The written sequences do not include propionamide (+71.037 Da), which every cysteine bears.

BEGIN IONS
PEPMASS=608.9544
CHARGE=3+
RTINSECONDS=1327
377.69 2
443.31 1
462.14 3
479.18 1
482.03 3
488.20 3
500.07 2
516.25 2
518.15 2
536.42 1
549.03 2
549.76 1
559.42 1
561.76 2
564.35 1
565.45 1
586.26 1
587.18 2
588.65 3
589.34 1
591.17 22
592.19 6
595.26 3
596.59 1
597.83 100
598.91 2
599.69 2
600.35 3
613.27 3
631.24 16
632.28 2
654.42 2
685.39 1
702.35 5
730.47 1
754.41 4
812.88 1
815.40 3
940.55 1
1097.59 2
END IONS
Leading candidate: ISETSLPPDMYECLR
ID confidence: secure
Chemical formula: C78H125N19O27S2; Intensity explained: 74%; Bonds covered: 4 of 14; Organism: Homo sapiens; Measured neutral mass: 1823.841 Da; Order taken from the database: I1-L6, P7-M10, C13-R15
Identified fragments: y3 at 462.14, b5-H2O at 500.07, y9-H2O++ at 588.65, y4 at 591.17, y4 isotope at 592.19, y9++ at 597.83, b6-H2O at 613.27, b6 at 631.24, b6 isotope at 632.28, y5 at 754.41

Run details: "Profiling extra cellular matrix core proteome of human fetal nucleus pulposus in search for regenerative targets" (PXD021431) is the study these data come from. The biological material was derived from Homo sapiens. The sample: material: nucleus pulposus tissue; extract: total protein (RIPA and 2% SDS), SDS-PAGE pre-fractionated. Proteins were subjected to digestion with trypsin. Acquisition details: instrument LTQ Orbitrap Velos, fragmentation CID. Fragment tolerance: 0.5 m/z.